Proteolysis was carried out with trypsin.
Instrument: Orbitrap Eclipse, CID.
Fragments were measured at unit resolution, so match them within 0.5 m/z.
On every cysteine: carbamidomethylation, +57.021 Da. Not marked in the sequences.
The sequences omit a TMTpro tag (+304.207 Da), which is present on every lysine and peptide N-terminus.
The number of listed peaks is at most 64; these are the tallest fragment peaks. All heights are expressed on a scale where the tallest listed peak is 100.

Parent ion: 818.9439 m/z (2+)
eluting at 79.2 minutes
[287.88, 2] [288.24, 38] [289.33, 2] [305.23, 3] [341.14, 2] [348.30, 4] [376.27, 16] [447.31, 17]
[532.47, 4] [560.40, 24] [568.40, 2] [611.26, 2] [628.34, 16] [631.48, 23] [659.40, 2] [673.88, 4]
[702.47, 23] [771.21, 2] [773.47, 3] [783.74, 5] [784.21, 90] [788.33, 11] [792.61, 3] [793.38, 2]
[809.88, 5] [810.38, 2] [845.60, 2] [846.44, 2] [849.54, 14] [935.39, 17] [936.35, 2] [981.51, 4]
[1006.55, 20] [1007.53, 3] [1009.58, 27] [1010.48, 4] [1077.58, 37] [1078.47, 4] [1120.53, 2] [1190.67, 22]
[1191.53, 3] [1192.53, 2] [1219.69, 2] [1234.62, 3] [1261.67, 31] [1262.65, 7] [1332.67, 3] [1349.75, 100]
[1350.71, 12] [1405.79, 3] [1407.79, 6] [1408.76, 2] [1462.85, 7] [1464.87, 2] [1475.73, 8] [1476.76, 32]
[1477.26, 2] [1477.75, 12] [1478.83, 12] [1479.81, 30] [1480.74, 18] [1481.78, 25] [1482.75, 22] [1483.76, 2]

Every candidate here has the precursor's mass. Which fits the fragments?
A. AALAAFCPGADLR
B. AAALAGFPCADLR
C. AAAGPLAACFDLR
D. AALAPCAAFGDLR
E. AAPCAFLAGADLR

Candidate A.

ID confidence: 99%
Fragment assignments:
y(2) 288.24
a(1) 348.30
b(1) 376.27
b(2) 447.31
a(3) 532.47
b(3) 560.40
y(6)-NH3 611.26
y(6) 628.34
b(4) 631.48
b(5) 702.47
y(7) 788.33
parent-H2O^2+ 809.88
b(6) 849.54
y(8) 935.39
y(8) isotope 936.35
a(7) 981.51
y(9) 1006.55
y(9) isotope 1007.53
b(7) 1009.58
b(7) isotope 1010.48
y(10) 1077.58
y(10) isotope 1078.47
y(11) 1190.67
y(11) isotope 1191.53
b(10) 1234.62
y(12) 1261.67
y(12) isotope 1262.65
b(11)-NH3 1332.67
b(11) 1349.75
b(11) isotope 1350.71
b(12) 1462.85